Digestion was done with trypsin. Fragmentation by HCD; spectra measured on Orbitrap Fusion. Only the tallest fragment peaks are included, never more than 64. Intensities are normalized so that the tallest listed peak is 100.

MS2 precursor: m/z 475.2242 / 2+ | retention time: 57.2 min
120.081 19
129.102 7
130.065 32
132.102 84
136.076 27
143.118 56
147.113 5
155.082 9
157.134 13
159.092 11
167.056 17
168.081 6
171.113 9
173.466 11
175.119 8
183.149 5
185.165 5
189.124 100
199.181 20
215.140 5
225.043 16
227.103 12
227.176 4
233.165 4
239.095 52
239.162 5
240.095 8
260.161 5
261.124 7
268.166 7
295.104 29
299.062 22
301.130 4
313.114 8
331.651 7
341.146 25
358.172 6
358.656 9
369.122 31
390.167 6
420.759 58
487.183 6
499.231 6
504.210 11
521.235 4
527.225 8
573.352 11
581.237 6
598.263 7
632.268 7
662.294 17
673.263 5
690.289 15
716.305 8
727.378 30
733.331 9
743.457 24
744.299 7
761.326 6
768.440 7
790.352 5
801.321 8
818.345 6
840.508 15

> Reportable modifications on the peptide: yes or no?
No modifications to list.

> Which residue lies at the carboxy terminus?
Leucine or isoleucine, L/I.

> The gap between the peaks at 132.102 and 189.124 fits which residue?
The difference is 57.022, which corresponds to glycine (G), residue mass 57.021.

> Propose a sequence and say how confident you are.
YPENWAGL
Probability correct: 99%

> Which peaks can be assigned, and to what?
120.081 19 ?
129.102 7 ?
130.065 32 ?
132.102 84 y1
136.076 27 immonium Y
143.118 56 ?
147.113 5 ?
155.082 9 ?
157.134 13 ?
159.092 11 immonium W
167.056 17 ?
168.081 6 ?
171.113 9 y2-H2O
173.466 11 ?
175.119 8 ?
183.149 5 ?
185.165 5 ?
189.124 100 y2
199.181 20 ?
215.140 5 ?
225.043 16 ?
227.103 12 ?
227.176 4 ?
233.165 4 ?
239.095 52 ?
239.162 5 ?
240.095 8 ?
260.161 5 y3
261.124 7 b2
268.166 7 ?
295.104 29 ?
299.062 22 ?
301.130 4 ?
313.114 8 ?
331.651 7 ?
341.146 25 internal PEN
358.172 6 ?
358.656 9 ?
369.122 31 ?
390.167 6 b3
420.759 58 ?
487.183 6 b4-NH3
499.231 6 ?
504.210 11 b4
521.235 4 ?
527.225 8 internal PENW
573.352 11 ?
581.237 6 ?
598.263 7 internal PENWA
632.268 7 ?
662.294 17 a5
673.263 5 b5-NH3
690.289 15 b5
716.305 8 ?
727.378 30 ?
733.331 9 a6
743.457 24 ?
744.299 7 b6-NH3
761.326 6 b6
768.440 7 ?
790.352 5 a7
801.321 8 b7-NH3
818.345 6 b7
840.508 15 ?